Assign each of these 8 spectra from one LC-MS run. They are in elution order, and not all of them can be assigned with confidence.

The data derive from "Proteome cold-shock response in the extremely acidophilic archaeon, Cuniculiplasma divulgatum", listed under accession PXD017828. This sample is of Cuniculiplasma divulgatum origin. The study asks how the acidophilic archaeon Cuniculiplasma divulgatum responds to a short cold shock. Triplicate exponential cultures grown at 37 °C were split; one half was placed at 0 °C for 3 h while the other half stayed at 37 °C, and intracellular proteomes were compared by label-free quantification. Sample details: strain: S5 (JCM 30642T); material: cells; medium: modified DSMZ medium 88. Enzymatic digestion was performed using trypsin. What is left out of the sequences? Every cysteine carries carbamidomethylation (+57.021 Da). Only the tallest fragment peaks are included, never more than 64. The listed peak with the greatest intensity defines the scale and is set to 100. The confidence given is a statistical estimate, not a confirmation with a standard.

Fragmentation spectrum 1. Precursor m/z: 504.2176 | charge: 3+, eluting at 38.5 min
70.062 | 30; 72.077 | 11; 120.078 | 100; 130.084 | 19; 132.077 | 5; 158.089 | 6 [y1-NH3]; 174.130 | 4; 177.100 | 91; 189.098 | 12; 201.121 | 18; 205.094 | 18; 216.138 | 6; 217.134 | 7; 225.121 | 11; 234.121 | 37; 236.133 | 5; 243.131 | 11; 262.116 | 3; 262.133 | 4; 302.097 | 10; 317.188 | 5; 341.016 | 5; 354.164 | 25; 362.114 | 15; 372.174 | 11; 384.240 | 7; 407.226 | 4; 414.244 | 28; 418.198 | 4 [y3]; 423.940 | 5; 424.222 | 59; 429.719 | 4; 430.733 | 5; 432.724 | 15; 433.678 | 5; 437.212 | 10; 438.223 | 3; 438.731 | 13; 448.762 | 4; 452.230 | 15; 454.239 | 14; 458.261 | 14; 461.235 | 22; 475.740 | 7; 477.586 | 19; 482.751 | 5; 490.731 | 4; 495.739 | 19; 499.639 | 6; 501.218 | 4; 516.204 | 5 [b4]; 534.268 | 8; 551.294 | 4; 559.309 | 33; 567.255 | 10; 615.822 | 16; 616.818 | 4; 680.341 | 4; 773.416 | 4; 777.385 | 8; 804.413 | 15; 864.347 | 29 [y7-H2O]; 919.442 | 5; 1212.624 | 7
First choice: DRDEIADDYNER - 35%

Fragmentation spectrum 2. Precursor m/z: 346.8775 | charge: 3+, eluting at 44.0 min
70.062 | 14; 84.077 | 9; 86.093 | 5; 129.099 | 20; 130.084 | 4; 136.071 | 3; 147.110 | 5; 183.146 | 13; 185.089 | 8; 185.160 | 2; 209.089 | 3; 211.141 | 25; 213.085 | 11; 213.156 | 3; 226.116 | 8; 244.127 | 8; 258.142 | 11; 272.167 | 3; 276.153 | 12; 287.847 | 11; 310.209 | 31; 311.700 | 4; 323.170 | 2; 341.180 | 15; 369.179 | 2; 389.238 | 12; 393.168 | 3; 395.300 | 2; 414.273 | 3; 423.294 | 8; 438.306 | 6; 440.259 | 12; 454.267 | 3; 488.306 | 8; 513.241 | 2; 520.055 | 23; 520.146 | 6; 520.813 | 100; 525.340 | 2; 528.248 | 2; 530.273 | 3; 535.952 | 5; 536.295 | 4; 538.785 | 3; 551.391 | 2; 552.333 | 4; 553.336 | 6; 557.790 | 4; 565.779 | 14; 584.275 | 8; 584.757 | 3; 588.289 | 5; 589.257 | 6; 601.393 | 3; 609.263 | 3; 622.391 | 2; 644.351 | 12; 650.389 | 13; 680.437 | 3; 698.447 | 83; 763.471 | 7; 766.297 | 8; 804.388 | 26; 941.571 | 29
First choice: none found

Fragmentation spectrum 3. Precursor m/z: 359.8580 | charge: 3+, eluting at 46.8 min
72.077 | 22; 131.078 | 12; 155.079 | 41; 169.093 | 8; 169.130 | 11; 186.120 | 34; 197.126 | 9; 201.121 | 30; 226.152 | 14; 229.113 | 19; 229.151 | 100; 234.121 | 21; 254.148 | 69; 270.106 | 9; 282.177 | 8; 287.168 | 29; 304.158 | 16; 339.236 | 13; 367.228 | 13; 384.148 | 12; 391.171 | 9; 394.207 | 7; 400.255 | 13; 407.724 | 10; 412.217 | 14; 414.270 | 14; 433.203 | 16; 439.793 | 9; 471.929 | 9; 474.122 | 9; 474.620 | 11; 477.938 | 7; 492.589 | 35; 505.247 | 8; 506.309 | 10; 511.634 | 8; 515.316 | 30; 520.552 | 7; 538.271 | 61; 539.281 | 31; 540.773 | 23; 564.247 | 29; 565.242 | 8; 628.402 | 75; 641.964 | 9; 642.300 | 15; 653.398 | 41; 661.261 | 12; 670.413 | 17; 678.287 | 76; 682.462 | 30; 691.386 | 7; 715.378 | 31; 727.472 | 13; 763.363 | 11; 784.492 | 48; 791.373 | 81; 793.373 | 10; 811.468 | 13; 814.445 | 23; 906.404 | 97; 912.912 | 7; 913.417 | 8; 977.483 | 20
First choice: unassigned

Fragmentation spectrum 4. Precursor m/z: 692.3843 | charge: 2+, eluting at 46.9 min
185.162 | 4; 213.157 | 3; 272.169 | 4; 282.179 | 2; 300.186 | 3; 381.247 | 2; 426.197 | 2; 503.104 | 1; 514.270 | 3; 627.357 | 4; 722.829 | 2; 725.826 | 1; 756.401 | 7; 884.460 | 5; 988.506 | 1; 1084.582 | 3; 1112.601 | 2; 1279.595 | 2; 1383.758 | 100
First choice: unidentified

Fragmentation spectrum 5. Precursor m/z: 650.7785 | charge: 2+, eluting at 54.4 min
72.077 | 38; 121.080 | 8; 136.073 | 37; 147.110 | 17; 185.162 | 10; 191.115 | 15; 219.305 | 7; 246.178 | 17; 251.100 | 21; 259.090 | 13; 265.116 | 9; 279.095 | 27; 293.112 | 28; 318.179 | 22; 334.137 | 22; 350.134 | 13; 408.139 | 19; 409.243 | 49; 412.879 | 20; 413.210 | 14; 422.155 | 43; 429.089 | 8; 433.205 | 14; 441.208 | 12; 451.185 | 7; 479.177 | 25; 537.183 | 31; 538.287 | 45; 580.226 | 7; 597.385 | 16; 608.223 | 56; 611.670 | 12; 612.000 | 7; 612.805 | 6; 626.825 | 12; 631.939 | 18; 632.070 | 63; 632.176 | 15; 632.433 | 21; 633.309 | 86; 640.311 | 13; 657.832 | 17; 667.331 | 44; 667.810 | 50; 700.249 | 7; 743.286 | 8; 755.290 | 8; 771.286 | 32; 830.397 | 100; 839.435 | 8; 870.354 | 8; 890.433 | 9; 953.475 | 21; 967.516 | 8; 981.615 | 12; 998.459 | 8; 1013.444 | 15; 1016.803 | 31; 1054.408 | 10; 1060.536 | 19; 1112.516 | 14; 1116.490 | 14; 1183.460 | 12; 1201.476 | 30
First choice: unassigned

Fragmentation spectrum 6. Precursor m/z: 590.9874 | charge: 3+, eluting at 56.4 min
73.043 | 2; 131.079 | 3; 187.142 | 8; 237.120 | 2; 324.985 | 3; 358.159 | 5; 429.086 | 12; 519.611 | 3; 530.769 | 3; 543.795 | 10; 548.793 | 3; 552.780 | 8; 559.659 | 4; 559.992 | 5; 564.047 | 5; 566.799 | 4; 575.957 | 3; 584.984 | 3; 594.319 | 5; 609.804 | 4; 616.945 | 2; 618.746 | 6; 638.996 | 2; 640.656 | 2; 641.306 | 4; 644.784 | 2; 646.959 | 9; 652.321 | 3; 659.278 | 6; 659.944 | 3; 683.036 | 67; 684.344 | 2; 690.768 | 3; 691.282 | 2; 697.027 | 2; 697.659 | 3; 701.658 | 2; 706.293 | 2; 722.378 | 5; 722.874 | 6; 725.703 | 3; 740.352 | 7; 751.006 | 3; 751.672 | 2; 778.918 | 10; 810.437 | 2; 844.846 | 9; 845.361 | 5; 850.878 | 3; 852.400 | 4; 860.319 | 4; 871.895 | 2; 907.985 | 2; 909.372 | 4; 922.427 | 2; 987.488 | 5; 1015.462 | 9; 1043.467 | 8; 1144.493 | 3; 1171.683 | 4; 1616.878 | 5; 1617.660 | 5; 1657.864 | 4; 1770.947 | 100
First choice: no confident match

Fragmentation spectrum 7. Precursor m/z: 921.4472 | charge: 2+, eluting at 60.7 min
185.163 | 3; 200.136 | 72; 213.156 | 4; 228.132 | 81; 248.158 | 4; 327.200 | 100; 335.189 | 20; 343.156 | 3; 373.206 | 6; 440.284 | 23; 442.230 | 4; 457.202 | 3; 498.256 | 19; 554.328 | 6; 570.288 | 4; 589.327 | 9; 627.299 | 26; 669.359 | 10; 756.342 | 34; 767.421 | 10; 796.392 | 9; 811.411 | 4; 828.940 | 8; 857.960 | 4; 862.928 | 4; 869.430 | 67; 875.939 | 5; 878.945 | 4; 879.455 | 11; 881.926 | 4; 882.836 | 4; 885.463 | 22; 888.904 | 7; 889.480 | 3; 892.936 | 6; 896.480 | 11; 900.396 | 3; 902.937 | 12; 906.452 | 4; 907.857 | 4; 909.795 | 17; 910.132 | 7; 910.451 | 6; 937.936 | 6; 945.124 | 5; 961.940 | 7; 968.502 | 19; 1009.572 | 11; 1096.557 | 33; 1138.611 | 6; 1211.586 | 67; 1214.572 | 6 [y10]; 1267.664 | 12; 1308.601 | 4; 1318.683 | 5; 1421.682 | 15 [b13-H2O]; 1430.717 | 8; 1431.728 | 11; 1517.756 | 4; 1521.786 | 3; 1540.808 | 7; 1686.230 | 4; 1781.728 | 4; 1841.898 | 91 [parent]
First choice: LASEVQFYGDISEVER - 55%

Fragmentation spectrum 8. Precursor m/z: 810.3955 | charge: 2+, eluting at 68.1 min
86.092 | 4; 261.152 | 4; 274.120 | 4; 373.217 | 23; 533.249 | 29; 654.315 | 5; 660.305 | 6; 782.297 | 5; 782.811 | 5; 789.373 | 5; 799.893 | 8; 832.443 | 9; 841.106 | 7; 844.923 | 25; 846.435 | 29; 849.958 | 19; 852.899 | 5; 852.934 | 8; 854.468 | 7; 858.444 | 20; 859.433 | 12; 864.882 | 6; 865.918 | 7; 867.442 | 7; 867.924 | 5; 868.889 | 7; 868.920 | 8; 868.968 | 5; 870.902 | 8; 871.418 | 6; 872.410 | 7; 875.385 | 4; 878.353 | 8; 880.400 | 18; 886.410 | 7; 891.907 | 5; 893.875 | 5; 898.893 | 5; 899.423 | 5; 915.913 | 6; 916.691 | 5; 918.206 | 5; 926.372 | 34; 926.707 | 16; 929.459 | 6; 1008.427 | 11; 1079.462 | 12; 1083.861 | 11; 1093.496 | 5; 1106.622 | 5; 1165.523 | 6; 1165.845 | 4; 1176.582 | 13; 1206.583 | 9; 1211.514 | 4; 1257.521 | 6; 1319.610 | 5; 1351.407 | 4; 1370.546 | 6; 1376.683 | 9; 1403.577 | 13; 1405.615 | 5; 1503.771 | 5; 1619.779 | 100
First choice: not identified